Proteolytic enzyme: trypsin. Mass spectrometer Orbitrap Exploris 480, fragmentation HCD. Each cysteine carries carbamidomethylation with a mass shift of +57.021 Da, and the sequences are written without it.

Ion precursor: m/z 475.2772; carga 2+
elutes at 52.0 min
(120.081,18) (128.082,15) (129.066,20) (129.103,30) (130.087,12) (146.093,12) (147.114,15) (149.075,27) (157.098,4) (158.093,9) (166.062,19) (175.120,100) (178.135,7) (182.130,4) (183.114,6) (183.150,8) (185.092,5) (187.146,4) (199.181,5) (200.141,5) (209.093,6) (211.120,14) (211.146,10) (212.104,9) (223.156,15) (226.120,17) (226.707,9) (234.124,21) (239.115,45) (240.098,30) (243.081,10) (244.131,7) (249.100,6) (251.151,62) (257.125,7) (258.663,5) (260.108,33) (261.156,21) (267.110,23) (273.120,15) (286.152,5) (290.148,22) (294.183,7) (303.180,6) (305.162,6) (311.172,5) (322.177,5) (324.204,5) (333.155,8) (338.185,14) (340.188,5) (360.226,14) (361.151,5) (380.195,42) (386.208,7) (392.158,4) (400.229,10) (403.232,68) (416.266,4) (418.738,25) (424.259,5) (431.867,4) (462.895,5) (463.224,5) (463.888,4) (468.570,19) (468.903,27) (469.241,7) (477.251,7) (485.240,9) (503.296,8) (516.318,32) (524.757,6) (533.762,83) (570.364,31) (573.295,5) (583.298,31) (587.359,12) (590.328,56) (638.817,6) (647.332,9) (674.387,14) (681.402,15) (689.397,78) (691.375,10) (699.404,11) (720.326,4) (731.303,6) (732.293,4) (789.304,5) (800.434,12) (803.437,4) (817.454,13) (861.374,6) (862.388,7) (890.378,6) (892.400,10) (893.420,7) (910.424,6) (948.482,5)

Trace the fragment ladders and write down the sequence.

The precursor sits at m/z 475.2772 with charge 2+, so the neutral mass is 948.540 Da.

Starting from water plus a proton (19.018), the y series reads from the C-terminus:
y1 147.114: +128.096 = K
y2 261.156: +114.042 = N
y3 360.226: +99.070 = V
y5 570.364: +210.138 = a mass that would fit L/I + P
y6 699.404: +129.040 = E
Going from the last y ion to the whole peptide (MH+): 250.14 = a mass that would fit H + L/I

Reading the b ions from the N-terminus, with a proton (1.007) as the start:
b2 251.151: +250.144 = a mass that would fit H + L/I
b3 380.195: +129.044 = E
b4 477.251: +97.056 = P
b5 590.328: +113.077 = L/I
b6 689.397: +99.069 = V
b7 803.437: +114.040 = N
From: last b ion; to: whole peptide (MH+ - H2O); difference: 128.10 = K

Partial sequence: [gap 250.144]EPLVNK. Read L as L or I.

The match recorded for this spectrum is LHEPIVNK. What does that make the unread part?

250.144: LH, 250.143 by calculation
Calculated mass 948.539 Da; observed 948.540 Da.

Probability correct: 99%
Marked peaks: 129.103: y(1)-H2O; 130.087: y(1)-NH3; 147.114: y(1); 223.156: a(2); 244.131: y(2)-NH3; 251.151: b(2); 261.156: y(2); 322.177: int EPI-H2O; 340.188: int EPI; 360.226: y(3); 380.195: b(3); 418.738: y(7)^2; 424.259: int PIVN; 477.251: b(4); 570.364: y(5); 590.328: b(5); 681.402: y(6)-H2O; 689.397: b(6); 699.404: y(6); 803.437: b(7)